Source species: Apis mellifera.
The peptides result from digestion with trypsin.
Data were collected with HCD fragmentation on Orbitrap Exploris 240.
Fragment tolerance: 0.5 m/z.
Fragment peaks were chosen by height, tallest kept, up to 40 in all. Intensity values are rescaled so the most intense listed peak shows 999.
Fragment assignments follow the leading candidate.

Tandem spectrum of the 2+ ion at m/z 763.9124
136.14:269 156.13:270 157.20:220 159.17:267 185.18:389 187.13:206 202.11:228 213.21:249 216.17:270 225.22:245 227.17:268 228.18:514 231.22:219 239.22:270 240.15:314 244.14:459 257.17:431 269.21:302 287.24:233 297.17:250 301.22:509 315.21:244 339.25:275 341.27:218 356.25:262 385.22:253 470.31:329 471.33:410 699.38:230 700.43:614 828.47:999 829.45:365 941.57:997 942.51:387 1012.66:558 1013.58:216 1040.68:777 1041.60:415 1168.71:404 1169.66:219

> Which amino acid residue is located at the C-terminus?
Leucine or isoleucine (L/I).

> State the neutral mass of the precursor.
Taking the proton mass 1.00728 off the m/z and then multiplying by 2 gives 1525.810 Da.

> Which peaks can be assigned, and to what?
y2+ +VL at 231.22, b4+ at 470.31, b6+ +TQ at 699.38, b8+ +EL at 941.57, b8++ at 471.33, b9+ +V at 1040.68, b10+ +Q at 1168.71, y2-H2O+ at 213.21, y3-H2O+ at 341.27, y7+ or b7+ at 828.47, b8+ isotope at 942.51, b9+ isotope at 1041.60, b10+ isotope at 1169.66

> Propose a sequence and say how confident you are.
RPTDTQELVQQVL
ID confidence: 99%

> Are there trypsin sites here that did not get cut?
No missed sites.